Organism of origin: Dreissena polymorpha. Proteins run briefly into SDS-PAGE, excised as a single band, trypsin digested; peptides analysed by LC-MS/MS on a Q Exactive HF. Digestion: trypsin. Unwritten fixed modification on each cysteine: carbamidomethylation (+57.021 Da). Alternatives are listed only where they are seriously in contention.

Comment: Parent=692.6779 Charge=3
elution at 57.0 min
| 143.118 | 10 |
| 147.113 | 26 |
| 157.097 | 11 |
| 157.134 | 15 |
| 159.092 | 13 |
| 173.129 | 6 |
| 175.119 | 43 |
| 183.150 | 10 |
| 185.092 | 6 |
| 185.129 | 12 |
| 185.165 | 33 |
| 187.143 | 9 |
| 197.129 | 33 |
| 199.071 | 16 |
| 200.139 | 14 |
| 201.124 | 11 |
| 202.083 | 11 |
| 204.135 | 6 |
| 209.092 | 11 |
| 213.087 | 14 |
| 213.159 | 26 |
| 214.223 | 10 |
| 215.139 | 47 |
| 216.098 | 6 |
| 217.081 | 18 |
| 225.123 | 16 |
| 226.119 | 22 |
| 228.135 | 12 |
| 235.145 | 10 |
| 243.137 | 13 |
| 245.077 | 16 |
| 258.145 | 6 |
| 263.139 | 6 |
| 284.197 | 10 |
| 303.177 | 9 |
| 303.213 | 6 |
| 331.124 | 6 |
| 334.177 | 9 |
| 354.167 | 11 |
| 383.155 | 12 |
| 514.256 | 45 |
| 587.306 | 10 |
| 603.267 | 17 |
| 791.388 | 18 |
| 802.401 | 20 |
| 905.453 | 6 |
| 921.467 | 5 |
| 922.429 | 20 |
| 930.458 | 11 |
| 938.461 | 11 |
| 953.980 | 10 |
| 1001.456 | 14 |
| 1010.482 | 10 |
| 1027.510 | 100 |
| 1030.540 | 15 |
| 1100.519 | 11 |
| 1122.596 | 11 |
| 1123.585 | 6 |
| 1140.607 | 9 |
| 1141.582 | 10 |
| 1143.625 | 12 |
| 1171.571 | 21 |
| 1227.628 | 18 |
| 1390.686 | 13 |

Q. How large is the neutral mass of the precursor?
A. The neutral mass is 2075.012 Da, from (m/z − 1.00728) × 3.

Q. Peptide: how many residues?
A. Residues: 17.

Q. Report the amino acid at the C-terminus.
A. Arginine, symbol R.

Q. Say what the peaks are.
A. 175.119 = y1+, 215.139 = a2+, 225.123 = b2-H2O+, 243.137 = b2+, 303.177 = y2+, 331.124 = int ESN, 354.167 = b3-H2O+, 514.256 = y8++, 587.306 = y4+, 802.401 = y6+, 930.458 = y7+, 1010.482 = y8-NH3+, 1027.510 = y8+, 1122.596 = y9-H2O+, 1123.585 = y9-NH3+, 1140.607 = y9+, 1227.628 = y10+, 1390.686 = y11+

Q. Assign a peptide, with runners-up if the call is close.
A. EIESNIYSLPQNTFHQR (confidence 99%)